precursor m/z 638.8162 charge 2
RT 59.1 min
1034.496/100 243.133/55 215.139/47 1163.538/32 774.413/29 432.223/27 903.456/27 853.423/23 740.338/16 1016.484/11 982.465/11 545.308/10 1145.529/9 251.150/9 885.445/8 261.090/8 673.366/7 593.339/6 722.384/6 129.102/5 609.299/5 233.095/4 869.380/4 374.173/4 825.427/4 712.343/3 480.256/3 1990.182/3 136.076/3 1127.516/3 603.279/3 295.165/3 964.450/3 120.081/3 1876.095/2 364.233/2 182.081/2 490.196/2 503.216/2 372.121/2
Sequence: IEMETQIHLY
Confidence: high
Competing matches: none found
Modified residues: none
Theoretical neutral mass: 1275.6169 Da
Precursor error: +0.7 ppm
Matched intensity: 82%
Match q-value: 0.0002
Neutral mass: 1275.618 Da
Residues the ladder does not order: none
Peak assignments: [(1034.50, "y8"), (243.13, "b2"), (215.14, "a2"), (1163.54, "y9"), (774.41, "y6"), (432.22, "y3"), (903.46, "y7"), (1016.48, "y8-H2O"), (982.47, "b8"), (545.31, "y4"), (1145.53, "y9-H2O"), (251.15, "internal IH"), (885.45, "y7-H2O"), (261.09, "internal EM"), (673.37, "y5"), (233.10, "internal EM-CO"), (374.17, "b3"), (480.26, "internal TQIH"), (136.08, "imm Y"), (295.17, "y2"), (964.45, "b8-H2O"), (364.23, "internal IHL"), (182.08, "y1"), (490.20, "internal METQ"), (503.22, "b4")]

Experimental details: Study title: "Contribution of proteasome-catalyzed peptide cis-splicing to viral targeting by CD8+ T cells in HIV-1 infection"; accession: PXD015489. Sampled organism(s): Homo sapiens. Sample details: strain: C8166; material: T cell line cells; treatment: uninfected; extract: HLA class I-bound peptides (W6/32 immunoprecipitation). The peptides under study were measured in the absence of a protease digestion step. MS instrument: Orbitrap Fusion Lumos.